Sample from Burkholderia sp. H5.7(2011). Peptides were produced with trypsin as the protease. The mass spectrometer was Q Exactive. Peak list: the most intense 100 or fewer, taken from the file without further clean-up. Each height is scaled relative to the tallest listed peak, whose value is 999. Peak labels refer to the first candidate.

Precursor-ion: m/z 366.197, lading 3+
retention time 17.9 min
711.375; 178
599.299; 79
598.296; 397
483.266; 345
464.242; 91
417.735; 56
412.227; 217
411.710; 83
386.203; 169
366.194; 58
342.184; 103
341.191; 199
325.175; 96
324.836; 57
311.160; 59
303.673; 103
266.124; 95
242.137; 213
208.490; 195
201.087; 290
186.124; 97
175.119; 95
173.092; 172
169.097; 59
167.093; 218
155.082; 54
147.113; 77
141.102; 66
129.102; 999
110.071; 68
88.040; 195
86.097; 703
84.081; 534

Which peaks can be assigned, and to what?
K-NH3 immonium	84.081
L/I immonium	86.097
D immonium	88.040
H immonium	110.071
y1-H2O+	129.102
y1+	147.113
b2-NH3+	169.097
internal AE-CO	173.092
b2+	186.124
internal AE	201.087
y4++	242.137
internal AH(cam)	266.124
y2+	341.191
p+++	366.194
b4+	386.203
y7-H2O++	411.710
y3+	412.227
y4+	483.266
y5+	598.296
y5+ isotope	599.299
y6+	711.375

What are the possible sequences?
GKAELDAAH(cam)K
Estimated confidence: 90%
Not ruled out: nothing close

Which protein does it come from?
ATP synthase subunit b (atpF, A0A2S8IZ05, Burkholderia cepacia), residues 50 to 59; number of other genes with the same peptide: 1.

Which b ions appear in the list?
b2 and b4.